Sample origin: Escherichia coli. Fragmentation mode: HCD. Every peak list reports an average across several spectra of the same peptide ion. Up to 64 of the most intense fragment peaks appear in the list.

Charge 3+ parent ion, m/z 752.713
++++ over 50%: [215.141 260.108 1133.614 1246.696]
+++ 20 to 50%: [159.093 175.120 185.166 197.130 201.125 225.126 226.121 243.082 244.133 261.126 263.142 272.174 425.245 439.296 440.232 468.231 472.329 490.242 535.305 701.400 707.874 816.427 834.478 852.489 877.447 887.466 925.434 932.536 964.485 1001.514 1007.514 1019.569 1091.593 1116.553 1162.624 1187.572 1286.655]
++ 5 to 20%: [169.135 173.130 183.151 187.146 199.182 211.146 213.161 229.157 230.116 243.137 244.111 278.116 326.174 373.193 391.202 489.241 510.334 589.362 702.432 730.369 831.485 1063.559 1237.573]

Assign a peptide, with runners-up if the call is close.
ELGWQDIKVADNADNDALLR, probability 0.99

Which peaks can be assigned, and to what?
175.120 y1, 472.329 y4, 701.400 y6, 816.427 y7, 887.466 y8, 1001.514 y9, 1187.572 y11, 1286.655 y12, 707.874 y13(2+), 1007.514 y18(2+), 243.137 b2, 877.447 y16-NH3(2+), 225.126 b2-H2O, 468.231 b4-H2O, 215.141 a2, 159.093 immonium W

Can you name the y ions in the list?
y1, y4, y6, y7, y8, y9, y11, y12, y13 and y18.

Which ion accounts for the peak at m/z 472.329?
At m/z 472.329: y4, corresponding to the last 4 residues (ALLR), charge 1+.

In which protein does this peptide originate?
Uroporphyrinogen-III synthase (hemD, P09126), residues 224 to 243.